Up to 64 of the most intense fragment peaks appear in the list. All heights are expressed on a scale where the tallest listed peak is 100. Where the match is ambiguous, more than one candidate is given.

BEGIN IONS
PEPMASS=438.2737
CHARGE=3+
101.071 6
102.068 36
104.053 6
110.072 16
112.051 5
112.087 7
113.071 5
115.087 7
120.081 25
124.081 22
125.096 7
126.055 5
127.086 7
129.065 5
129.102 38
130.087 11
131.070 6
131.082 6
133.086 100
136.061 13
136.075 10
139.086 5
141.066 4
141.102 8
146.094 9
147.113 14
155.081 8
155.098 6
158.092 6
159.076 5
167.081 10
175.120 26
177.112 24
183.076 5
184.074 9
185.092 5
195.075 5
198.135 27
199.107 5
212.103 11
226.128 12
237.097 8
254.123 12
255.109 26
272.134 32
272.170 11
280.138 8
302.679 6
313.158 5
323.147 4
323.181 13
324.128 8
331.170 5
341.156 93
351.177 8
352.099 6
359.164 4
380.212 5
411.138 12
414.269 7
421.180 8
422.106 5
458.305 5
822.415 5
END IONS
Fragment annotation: 175.12 = y_1 +R; 458.31 = y_4 +VLA; 158.09 = y_1-NH3; 101.07 = Q immonium; 112.09 = R-NH3 immonium
Top hit: KRLETVQVLAR
Reliability: 0.60
Neutral mass: 1311.799 Da

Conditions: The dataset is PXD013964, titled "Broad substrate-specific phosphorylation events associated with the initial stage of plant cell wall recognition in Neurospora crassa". The sample comes from Neurospora crassa. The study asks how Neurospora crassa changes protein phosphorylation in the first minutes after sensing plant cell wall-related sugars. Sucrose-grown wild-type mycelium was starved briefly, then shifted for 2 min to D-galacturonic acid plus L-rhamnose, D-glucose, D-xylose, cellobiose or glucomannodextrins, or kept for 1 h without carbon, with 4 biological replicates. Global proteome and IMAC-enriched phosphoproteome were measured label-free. Digestion protease: trypsin. Instrument: Q Exactive.